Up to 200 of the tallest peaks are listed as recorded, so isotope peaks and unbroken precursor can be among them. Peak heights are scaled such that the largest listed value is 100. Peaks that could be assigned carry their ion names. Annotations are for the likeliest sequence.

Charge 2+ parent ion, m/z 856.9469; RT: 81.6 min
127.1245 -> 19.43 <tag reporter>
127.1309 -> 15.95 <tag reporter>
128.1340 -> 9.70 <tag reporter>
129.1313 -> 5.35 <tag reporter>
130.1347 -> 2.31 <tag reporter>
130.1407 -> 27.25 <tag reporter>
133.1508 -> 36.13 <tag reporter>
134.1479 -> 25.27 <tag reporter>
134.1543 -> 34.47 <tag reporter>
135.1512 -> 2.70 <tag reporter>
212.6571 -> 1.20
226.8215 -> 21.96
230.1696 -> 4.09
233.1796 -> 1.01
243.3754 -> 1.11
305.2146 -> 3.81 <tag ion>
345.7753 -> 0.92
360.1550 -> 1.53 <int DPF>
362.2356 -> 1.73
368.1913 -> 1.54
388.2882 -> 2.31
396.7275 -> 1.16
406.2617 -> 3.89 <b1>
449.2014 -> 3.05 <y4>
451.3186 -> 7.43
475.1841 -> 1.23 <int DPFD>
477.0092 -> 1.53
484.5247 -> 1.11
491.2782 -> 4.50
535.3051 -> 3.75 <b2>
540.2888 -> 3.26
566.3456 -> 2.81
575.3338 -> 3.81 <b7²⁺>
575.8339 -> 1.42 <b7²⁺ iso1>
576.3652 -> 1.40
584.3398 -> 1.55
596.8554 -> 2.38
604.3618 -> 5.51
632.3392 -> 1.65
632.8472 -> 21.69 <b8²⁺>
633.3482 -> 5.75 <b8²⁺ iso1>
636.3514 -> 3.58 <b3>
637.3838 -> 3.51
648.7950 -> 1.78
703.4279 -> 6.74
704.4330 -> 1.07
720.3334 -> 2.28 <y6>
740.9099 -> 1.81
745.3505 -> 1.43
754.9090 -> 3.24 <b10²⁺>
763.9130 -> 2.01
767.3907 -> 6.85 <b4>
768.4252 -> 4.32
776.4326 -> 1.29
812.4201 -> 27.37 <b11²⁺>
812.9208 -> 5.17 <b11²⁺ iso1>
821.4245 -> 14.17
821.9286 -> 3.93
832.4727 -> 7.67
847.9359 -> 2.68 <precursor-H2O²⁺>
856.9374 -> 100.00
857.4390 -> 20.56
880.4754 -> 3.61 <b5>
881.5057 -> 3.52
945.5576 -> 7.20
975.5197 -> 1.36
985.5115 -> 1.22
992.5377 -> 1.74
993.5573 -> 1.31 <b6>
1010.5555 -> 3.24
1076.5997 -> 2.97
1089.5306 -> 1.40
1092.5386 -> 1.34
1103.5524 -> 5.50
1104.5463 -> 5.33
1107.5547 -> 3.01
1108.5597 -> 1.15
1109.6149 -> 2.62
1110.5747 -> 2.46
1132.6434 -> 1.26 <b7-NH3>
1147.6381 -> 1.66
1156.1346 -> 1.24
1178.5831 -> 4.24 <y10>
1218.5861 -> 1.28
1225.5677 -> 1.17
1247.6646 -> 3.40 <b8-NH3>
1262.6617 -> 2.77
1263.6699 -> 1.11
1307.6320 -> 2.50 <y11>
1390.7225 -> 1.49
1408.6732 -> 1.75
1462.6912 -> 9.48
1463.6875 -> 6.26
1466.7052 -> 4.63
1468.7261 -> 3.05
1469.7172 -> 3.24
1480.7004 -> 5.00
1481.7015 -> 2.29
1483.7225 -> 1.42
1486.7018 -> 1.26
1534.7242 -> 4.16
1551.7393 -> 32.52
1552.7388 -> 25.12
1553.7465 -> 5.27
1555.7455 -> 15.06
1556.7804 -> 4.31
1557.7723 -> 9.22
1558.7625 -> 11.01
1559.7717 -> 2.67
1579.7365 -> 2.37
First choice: [+304.2071]-TETMILRDPFDA
Match confidence: confident
Modified residues: a TMTpro tag on the N-terminus | Formula: C69[13C]7H122N16[15N]2O24S | Monoisotopic mass: 1711.8776 Da | Explained intensity: 40% | Bonds covered: 10 of 11 | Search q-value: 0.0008 | Measured neutral mass: 1711.879 Da | Order not shown by the fragments: P9-F10
Further peaks fit a co-eluting peptide: [+304.2071]-GELVELMADK[+304.2071] [z=2] - 451.3186 (y1), 491.2782 (b2), 566.3456 (y2), 604.3618 (b3), 637.3838 (y3), 703.4279 (b4), 768.4252 (y4), 832.4727 (b5), 881.5057 (y5), 945.5576 (b6), 1010.5555 (y6), 1076.5997 (b7), 1109.6149 (y7), 1147.6381 (b8), 1262.6617 (b9)

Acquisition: Proteolytic enzyme: trypsin. Mass spectrometer: Orbitrap Fusion Lumos.